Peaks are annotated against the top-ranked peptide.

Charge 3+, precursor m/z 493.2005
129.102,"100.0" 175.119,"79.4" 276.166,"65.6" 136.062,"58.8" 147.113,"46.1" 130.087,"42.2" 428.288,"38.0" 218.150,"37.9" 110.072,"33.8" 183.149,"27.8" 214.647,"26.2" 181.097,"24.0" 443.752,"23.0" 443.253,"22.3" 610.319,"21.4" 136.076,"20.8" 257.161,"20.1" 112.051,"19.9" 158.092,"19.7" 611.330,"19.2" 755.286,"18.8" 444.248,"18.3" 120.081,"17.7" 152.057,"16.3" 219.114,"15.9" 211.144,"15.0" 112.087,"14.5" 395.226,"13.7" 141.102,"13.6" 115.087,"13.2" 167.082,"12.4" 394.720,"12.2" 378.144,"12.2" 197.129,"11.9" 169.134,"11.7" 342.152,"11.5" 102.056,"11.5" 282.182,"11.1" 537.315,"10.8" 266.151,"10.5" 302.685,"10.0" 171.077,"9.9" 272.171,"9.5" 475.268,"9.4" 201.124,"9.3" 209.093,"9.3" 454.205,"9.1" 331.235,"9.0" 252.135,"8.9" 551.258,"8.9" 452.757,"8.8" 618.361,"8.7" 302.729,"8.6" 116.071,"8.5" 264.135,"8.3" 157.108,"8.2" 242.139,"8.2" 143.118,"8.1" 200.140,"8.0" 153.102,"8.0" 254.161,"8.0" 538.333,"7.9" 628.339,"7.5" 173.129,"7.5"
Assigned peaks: 147.113: y1 +K | 218.150: y2 +A | 331.235: y3 +I | 428.288: y4 +P | 214.647: y4^2 | 129.102: y1-H2O | 130.087: y1-NH3 | 200.140: y2-H2O | 201.124: y2-NH3 | 102.056: imm. E
Top hit: KEES(ph)DS(ph)DVPIAK
Match confidence: fairly confident
Lower-ranked matches: none
Formula: C55H94N14O29P2
Monoisotopic mass: 1476.5786 Da
Matched intensity: 27%
Bond coverage: 4 of 11
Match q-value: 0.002

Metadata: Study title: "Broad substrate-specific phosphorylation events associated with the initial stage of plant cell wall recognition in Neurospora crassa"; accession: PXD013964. The sample under study is from Neurospora crassa. Sample details: strain: FGSC 2489; genotype: wild type; medium: Vogel's salts, pre-grown on 2% sucrose; treatment: glucomannodextrins; dose: 2 mM; time: 2 minute; extract: IMAC phosphopeptide enrichment. Proteolysis: trypsin. Spectrometer: Q Exactive.